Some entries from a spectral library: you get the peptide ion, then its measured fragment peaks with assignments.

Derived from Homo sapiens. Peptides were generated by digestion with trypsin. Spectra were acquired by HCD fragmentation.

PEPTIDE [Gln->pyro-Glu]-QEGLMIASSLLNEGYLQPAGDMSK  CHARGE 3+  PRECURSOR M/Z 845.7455
129.102  3% y1-H2O+; 136.075  14% immonium Y; 143.118  5%; 147.113  5% y1+; 173.128  3% int(SL-CO); 185.128  3% int(IA); 201.123  2% int(SL); 217.136  6% int(LM-CO);
218.149  3%; 227.102  4%; 228.097  6%; 228.134  3% int(LN); 234.144  6% y2+; 241.081  4% b2+; 242.149  6% int(LQ); 244.092  8% int(NE);
245.131  3% int(LM); 268.165  6%; 270.144  6% int(SSL-H2O); 286.176  3%; 288.155  3% int(SSL); 298.103  6% b3+; 301.114  4% int(NEG); 331.197  3%;
341.145  12% int(PAGD); 341.181  8%; 353.164  6% y7++; 357.176  3% int(LNE); 359.192  5% int(IASS); 365.184  12% y3+; 367.233  3%; 383.192  63% a4+;
396.187  4%; 408.189  3% y8-H2O++; 411.186  95% b4+; 444.280  3%; 452.176  6%; 454.264  4%; 464.176  3% int(NEGY); 466.228  6%;
472.186  5% int(PAGDM); 472.276  4%; 480.213  4% y4+; 514.231  5% a5+; 537.232  14% y5+; 542.227  41% b5+; 559.216  5% int(PAGDMS); 608.269  8% y6+;
627.317  3% a6+; 654.318  3%; 655.310  17% b6+; 687.313  8% y7-H2O+; 705.322  100% y7+; 726.347  10% b7+; 815.370  7% y8-H2O+; 816.354  19% y8-NH3+;
833.380  7% y8+; 946.464  12% y9+; 968.446  3%; 1109.526  5% y10+; 1166.547  14% y11+; 1295.590  4% y12+; 1307.627  10%; 1409.633  6% y13+
Assignment confidence: firm, 99%